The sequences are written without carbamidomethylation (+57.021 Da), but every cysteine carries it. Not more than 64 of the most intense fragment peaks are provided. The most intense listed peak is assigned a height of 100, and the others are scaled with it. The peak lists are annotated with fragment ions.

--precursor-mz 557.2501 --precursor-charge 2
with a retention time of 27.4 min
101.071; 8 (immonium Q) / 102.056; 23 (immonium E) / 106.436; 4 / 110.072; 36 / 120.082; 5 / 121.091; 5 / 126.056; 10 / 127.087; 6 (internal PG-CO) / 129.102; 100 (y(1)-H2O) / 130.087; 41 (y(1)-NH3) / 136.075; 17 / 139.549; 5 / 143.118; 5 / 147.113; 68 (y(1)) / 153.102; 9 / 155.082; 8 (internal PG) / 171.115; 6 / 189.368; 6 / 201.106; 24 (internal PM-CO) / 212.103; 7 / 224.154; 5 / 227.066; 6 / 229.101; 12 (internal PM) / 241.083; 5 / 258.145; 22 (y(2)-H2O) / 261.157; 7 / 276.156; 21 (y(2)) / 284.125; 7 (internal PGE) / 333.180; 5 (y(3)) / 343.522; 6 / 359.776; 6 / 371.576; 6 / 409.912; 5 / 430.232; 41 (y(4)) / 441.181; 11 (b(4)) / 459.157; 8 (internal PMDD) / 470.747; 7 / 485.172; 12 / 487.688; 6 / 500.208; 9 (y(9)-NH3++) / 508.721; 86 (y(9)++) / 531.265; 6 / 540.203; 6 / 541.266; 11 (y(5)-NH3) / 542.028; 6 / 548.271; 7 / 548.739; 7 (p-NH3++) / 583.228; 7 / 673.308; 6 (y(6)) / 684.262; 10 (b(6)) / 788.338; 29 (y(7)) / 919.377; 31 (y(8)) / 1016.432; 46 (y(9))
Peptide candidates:
1) PPMDDQPGEK (prob. 0.99)
Elemental formula: C46H72N12O18S
Error: +4.3 ppm
Matched intensity: 75%
Stretches of unproven order: D5-Q6

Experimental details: organism=Homo sapiens. Acquired with HCD fragmentation.